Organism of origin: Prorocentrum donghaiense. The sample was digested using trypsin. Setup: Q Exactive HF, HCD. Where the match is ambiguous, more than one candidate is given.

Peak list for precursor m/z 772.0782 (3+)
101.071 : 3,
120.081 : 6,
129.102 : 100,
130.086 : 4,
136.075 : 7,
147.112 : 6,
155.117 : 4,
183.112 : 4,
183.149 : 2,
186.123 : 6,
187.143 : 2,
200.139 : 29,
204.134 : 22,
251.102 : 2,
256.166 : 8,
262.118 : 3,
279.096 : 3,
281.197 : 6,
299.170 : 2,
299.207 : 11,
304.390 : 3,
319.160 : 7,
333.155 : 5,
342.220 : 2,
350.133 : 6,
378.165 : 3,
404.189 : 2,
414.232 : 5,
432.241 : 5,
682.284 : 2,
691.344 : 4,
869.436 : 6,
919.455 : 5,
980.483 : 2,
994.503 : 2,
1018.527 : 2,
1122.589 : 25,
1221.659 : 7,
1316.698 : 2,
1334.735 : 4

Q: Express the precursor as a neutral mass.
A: The m/z less the proton mass (1.00728), all multiplied by 3, is 2313.213 Da.

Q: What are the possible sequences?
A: AKVDYAFNALVPRPPQDIDGK
Estimated probability: 0.99

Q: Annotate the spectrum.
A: imm. Q at 101.07 | imm. F at 120.08 | y1-H2O at 129.10 | y1-NH3 at 130.09 | imm. Y at 136.08 | y1 at 147.11 | b2-NH3 at 183.11 | y2-H2O at 186.12 | b2 at 200.14 | y2 at 204.13 | internal DY-CO at 251.10 | internal FN at 262.12 | internal DY at 279.10 | b3-H2O at 281.20 | internal NAL at 299.17 | b3 at 299.21 | y3 at 319.16 | internal AFN at 333.16 | internal DYA at 350.13 | internal VDY at 378.17 | internal AFNA at 404.19 | b4 at 414.23 | y4 at 432.24 | y8 at 869.44 | b9 at 980.48 | y10 at 1122.59 | y11 at 1221.66 | y12 at 1334.74

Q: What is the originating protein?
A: ATPTG10-like domain-containing protein (PCOR1329_LOCUS69107, A0ABN9WNQ5, Prorocentrum cordatum), residues 68 to 88.

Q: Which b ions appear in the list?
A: b2, b3, b4 and b9.